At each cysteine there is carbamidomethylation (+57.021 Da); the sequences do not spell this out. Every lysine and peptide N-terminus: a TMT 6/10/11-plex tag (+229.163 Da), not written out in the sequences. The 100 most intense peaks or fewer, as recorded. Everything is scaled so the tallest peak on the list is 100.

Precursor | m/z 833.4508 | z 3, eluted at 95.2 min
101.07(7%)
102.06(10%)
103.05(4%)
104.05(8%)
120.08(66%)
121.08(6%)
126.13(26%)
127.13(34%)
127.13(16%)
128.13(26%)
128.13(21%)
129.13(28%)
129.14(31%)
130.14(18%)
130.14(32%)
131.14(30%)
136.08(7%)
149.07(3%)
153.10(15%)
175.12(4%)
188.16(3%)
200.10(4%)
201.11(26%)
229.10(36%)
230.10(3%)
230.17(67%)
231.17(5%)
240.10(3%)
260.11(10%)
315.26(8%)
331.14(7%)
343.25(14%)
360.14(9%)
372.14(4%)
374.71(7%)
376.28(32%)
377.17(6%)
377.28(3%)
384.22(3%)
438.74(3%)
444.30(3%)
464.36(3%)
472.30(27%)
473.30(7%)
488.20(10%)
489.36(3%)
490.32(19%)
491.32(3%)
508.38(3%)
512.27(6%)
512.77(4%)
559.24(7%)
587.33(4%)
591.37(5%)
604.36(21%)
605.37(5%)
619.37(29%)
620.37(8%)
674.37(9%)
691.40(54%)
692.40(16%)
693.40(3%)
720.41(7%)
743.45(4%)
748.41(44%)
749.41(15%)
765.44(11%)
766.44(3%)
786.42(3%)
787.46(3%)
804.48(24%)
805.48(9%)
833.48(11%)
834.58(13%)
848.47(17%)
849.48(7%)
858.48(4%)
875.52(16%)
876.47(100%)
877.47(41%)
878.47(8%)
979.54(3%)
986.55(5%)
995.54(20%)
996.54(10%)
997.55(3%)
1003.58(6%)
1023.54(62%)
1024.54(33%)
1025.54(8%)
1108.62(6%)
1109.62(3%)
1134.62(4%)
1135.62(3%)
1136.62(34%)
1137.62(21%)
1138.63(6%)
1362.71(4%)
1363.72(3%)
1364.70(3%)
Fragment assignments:
mz,ion
101.07,imm. Q
102.06,imm. E
104.05,imm. M
120.08,imm. F
121.08,imm. F iso1
126.13,reporter
127.13,reporter
127.13,reporter
128.13,reporter
128.13,reporter
129.13,reporter
129.14,reporter
130.14,reporter
130.14,reporter
131.14,reporter
200.10,internal QA
201.11,internal PM-CO
229.10,internal PM
230.10,internal PM iso1
230.17,intact tag
231.17,intact tag iso1
260.11,internal MQ
315.26,a1
331.14,internal MQA
343.25,b1
360.14,internal PMM
376.28,y1
377.28,y1 iso1
444.30,a2
472.30,b2
473.30,b2 iso1
488.20,internal PMMQ
490.32,y2
491.32,y2 iso1
559.24,internal PMMQA
587.33,y3-NH3
591.37,a3
604.36,y3
605.37,y3 iso1
619.37,b3
620.37,b3 iso1
674.37,y4-NH3
691.40,y4
692.40,y4 iso1
693.40,y4 iso2
720.41,a4
748.41,b4
749.41,b4 iso1
787.46,y5-NH3
804.48,y5
805.48,y5 iso1
848.47,a5
849.48,a5 iso1
875.52,y6
876.47,b5
877.47,b5 iso1
878.47,b5 iso2
986.55,y7-NH3
995.54,a6
996.54,a6 iso1
997.55,a6 iso2
1003.58,y7
1023.54,b6
1024.54,b6 iso1
1025.54,b6 iso2
1108.62,a7
1109.62,a7 iso1
1134.62,y8
1135.62,y8 iso1
1136.62,b7
1137.62,b7 iso1
1138.63,b7 iso2
1362.71,y10
1363.72,y10 iso1
Plausible peptides: {"IEFEQFLPMMQAISNNK": "99%"}
Bond coverage: 15 of 16
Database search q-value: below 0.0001
From protein: Myosin light chain 1/3, skeletal muscle isoform (Myl1, P05977)
Residues: 102-118
Taxon: Mus musculus
Order not shown by the fragments: P8-M9

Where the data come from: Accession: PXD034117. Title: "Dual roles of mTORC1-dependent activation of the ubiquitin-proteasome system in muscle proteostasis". Organism of origin: Mus musculus. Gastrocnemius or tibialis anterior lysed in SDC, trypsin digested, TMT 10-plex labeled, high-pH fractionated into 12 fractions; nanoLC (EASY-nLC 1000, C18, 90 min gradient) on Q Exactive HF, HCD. Sample conditions: material: skeletal muscle. Proteins were subjected to digestion with trypsin. Instrument for these spectra: Q Exactive HF.